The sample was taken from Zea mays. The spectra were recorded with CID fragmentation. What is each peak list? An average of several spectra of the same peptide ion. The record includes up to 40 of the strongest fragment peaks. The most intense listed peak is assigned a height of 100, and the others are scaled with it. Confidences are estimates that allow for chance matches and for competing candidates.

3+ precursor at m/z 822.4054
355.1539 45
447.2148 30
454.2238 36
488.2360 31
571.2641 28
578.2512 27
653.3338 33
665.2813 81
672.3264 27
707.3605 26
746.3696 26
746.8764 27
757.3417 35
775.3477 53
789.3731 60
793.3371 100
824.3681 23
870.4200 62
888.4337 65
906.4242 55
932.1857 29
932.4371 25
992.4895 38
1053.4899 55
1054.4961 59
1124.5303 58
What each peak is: 447.2148 [y4] | 578.2512 [y5 +M] | 665.2813 [y6 +S] | 793.3371 [y7 +Q] | 906.4242 [y8 +I] | 1053.4899 [y9 +F] | 1124.5303 [y10 +A] | 789.3731 [y14 2+] | 488.2360 [b5] | 775.3477 [b7 +TW] | 888.4337 [b8 +L] | 571.2641 [b6-H2O] | 757.3417 [b7-H2O] | 870.4200 [b8-H2O] | 355.1539 [internal PEQ] | 454.2238 [internal PEQV] | 672.3264 [internal PEQVAF] | 1054.4961 [y9 isotope]
Candidate peptides:
1. SATLDTWLPEQVAFIQSMGNEK	very likely, 90%
Molecular formula: C109H169N27O36S
Bond coverage: 10 of 21